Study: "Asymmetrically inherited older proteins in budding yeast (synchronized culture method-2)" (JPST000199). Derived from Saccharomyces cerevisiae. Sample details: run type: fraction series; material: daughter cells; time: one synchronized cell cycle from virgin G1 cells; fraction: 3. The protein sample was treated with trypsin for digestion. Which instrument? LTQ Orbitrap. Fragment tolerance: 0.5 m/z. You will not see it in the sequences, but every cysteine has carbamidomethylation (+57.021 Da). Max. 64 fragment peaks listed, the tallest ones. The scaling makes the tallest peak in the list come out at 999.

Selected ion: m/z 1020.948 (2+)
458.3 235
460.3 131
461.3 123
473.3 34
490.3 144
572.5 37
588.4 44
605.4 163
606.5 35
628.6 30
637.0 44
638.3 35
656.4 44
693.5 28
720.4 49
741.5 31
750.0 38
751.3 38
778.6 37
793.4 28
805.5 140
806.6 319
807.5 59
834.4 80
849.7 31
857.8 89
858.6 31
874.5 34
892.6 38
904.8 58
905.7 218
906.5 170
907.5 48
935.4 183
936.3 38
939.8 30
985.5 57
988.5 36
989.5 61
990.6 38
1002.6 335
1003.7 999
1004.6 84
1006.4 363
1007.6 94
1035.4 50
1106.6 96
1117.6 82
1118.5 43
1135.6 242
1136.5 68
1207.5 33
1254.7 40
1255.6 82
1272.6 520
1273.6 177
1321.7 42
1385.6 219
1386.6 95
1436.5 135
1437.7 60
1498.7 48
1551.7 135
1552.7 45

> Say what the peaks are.
490.3 = y4, 605.4 = y5 +D, 720.4 = y6 +D, 834.4 = y7 +N, 935.4 = y8 +T, 1006.4 = y9 +A, 1135.6 = y10 +E, 1272.6 = y11 +H, 637.0 = y11^2, 1385.6 = y12 +I, 693.5 = y12^2, 1498.7 = y13 +I, 750.0 = y13^2, 857.8 = y15^2 +SE, 656.4 = b5, 906.5 = b7 +IH, 1035.4 = b8 +E, 1106.6 = b9 +A, 1207.5 = b10 +T, 1321.7 = b11 +N, 1436.5 = b12 +D, 1551.7 = b13 +D, 473.3 = y4-17, 988.5 = y9-18, 989.5 = y9-17, 1117.6 = y10-18, 1254.7 = y11-18, 1255.6 = y11-17, 805.5 = y14-18^2, 741.5 = a6, 606.5 = y5 iso1, 907.5 = b7 iso1, 936.3 = y8 iso1, 990.6 = y9-17 iso1, 1007.6 = y9 iso1, 1136.5 = y10 iso1, 1273.6 = y11 iso1, 1386.6 = y12 iso1, 1437.7 = b12 iso1, 1552.7 = b13 iso1

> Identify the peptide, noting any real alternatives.
YYSEIIHEATNDDNNSR, secure

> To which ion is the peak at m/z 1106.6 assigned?
That peak, m/z 1106.6, is b9: the first 9 residues (YYSEIIHEA), charge 1+.